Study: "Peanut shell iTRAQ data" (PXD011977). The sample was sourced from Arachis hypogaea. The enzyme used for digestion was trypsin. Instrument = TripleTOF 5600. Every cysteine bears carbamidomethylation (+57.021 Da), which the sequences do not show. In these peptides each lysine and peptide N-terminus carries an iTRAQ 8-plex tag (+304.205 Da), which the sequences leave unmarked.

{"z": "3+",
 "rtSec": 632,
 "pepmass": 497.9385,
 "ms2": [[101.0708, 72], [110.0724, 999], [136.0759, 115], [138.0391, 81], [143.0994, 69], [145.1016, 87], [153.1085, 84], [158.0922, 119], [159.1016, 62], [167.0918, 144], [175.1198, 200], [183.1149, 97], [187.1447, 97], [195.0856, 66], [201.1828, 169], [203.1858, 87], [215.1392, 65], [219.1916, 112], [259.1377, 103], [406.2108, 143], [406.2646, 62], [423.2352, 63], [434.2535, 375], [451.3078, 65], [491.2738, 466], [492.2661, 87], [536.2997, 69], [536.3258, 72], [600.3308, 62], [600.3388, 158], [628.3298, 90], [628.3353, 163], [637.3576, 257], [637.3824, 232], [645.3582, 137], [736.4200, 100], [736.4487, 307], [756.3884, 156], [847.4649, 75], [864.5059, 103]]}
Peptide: EGHQVTLFTR 0.99
Modifications: only the fixed ones
Formula: C59[13C]7H106N19[15N]O19
Calculated monoisotopic mass: 1490.8148 Da
Measured neutral mass: 1490.794 Da
Fragment assignments: 175.1198 -> y1 | 423.2352 -> y3 | 536.3258 -> y4 | 637.3576 -> y5 | 736.4487 -> y6 | 864.5059 -> y7 | 434.2535 -> b1 | 491.2738 -> b2 | 628.3353 -> b3 | 756.3884 -> b4 | 158.0922 -> y1-NH3 | 259.1377 -> y2-NH3 | 406.2108 -> y3-NH3 | 847.4649 -> y7-NH3 | 600.3308 -> b8-NH3^2 | 406.2646 -> a1 | 600.3388 -> a3 | 492.2661 -> p-NH3^3 | 167.0918 -> internal-GH-CO | 187.1447 -> internal-TL-CO | 195.0856 -> internal-GH | 215.1392 -> internal-TL | 101.0708 -> immonium Q | 110.0724 -> immonium H